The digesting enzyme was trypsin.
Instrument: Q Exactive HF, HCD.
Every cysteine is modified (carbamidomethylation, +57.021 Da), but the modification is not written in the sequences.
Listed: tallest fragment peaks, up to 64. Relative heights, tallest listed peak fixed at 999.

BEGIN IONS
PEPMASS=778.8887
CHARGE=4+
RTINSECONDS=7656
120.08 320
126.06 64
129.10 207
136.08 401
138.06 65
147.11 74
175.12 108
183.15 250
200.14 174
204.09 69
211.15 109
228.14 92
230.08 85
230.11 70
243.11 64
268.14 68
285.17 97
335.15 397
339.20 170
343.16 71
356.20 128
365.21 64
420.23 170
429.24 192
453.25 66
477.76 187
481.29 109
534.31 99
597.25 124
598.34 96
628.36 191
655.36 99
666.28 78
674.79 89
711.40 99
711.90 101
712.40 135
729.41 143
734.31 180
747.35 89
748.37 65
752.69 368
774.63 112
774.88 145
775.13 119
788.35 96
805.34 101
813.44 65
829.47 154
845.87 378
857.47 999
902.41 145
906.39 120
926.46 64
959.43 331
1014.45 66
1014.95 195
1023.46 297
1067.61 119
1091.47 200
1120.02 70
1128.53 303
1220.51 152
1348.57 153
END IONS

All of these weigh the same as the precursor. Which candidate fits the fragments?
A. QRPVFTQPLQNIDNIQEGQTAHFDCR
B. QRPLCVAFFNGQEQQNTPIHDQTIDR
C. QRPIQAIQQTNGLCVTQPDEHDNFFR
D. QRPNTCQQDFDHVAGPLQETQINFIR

A - QRPVFTQPLQNIDNIQEGQTAHFDCR. Counting the matched b and y ions gives 30 for A, 3 for B, 2 for C and 2 for D.

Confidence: 99%
Annotated peaks: y1 at 175.12; y2 at 335.15; y4 at 597.25; y5 at 734.31; y6 at 805.34; y7 at 906.39; y9 at 1091.47; y10 at 1220.51; y11 at 1348.57; y11++ at 674.79; y13++ at 788.35; y14++ at 845.87; y15++ at 902.41; y16++ at 959.43; y17++ at 1023.46; y19++ at 1128.53; y19+++ at 752.69; b2 at 285.17; b4 at 481.29; b5 at 628.36; b6 at 729.41; b6++ at 365.21; b7 at 857.47; b7++ at 429.24; b8++ at 477.76; b9 at 1067.61; b9++ at 534.31; b10++ at 598.34; b11++ at 655.36; b12++ at 711.90; y11-NH3++ at 666.28; y17-H2O++ at 1014.45; y17-NH3++ at 1014.95; y19-NH3++ at 1120.02; b2-NH3 at 268.14; b6-H2O at 711.40; b6-H2O++ at 356.20; b7-H2O++ at 420.23; a7 at 829.47; parent-NH3++++ at 774.63; int PL-CO at 183.15; int NI-CO at 200.14; int PL at 211.15; int NI at 228.14; int DN at 230.08; int TQ at 230.11; int QN at 243.11; int QPL at 339.20; int NID at 343.16; int PLQN at 453.25; Imm-F at 120.08; b12++ isotope at 712.40; parent-NH3++++ isotope at 774.88; parent-NH3++++ 2nd isotope at 775.13